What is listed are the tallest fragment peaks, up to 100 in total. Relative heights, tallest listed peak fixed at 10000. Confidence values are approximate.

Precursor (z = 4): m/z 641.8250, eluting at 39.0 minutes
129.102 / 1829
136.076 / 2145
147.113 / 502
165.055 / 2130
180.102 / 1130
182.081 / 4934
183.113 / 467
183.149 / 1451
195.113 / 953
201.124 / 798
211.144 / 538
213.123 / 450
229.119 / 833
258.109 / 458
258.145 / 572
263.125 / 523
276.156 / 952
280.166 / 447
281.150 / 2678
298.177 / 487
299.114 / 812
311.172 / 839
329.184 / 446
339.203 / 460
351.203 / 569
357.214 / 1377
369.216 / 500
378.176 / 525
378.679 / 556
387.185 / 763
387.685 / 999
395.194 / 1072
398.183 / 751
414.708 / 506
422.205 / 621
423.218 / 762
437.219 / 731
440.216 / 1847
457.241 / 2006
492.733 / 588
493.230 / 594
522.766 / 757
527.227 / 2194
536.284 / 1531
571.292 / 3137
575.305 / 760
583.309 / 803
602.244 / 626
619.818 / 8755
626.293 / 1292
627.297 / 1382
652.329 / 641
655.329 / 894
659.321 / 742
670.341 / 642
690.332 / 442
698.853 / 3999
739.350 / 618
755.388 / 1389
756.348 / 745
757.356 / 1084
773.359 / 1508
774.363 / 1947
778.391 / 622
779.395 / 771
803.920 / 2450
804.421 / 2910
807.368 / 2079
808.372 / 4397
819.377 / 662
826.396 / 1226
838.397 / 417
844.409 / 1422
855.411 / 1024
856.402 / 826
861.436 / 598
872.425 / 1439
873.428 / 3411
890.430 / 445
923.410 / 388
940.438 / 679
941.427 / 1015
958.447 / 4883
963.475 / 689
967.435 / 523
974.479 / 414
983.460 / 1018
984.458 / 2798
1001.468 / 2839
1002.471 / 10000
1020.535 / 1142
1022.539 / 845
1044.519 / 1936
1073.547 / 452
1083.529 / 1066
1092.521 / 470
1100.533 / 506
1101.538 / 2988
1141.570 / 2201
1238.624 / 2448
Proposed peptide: KVEPESSSNPLSAPPPKEDVAEEK
Conf.: 99%
Modifications: none | Calculated mass: 2563.2653 Da | Error: +2.2 ppm | Explained intensity: 39% | Bonds covered: 16 of 23 | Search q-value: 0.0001 | Protein: Remorin (KIW84_065390, A0A9D4WFA4) | Location: 9-32 | Species: Pisum sativum
What each peak is:
y11^2: 619.82
b9: 958.45
y13^2: 698.85
y10^2: 571.29
y15^2 isotope: 804.42
y15^2: 803.92
y11: 1238.62
y10: 1141.57
y9: 1044.52
y1-H2O: 129.10
y15^3: 536.28
b8: 844.41
y14^2: 755.39
b3: 357.21
b8-H2O: 826.40
b9-NH3: 941.43
y2: 276.16
y12^2: 655.33
b5: 583.31
y3-H2O: 387.19
y5: 575.31
y9^2: 522.77
b9-H2O: 940.44
y7: 819.38
b6: 670.34
b6-H2O: 652.33
internal PESSSN: 602.24
y2-H2O: 258.15
b2-NH3: 211.14
y1: 147.11
internal PLSA: 369.22
internal PLS: 298.18
b3-H2O: 339.20
internal PLS-H2O: 280.17
y6: 690.33

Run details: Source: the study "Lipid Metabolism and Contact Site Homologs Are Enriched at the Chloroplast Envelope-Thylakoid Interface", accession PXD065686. Source organism: Lathyrus oleraceus. Experimental condition: material: chloroplast membrane fraction; extract: sucrose gradient membrane fraction, in-gel tryptic digest. For digestion, trypsin was used. Measurements were performed with Orbitrap Eclipse as the instrument.